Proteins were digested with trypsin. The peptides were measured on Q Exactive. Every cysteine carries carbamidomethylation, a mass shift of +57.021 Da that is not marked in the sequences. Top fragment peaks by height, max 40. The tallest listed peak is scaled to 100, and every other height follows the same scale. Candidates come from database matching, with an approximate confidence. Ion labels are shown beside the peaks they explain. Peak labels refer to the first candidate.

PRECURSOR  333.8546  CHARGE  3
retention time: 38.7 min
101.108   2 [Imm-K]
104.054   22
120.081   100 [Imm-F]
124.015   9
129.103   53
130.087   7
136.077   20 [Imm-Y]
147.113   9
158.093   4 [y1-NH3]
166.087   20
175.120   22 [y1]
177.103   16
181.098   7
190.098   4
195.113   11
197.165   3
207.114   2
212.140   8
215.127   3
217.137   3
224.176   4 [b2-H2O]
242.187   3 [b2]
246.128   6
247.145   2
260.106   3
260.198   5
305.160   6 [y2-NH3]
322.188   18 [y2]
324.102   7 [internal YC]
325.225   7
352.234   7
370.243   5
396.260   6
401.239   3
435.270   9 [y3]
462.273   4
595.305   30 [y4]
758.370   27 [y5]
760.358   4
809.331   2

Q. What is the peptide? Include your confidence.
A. IKYCIFR (almost certain, 98%)

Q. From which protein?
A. NAD-dependent epimerase/dehydratase domain-containing protein (TPHV1_10084, A0A0B7GUQ1, Treponema phagedenis), residues 168 to 174.

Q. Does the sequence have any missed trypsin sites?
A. No cut occurred after K2, so the count is 1.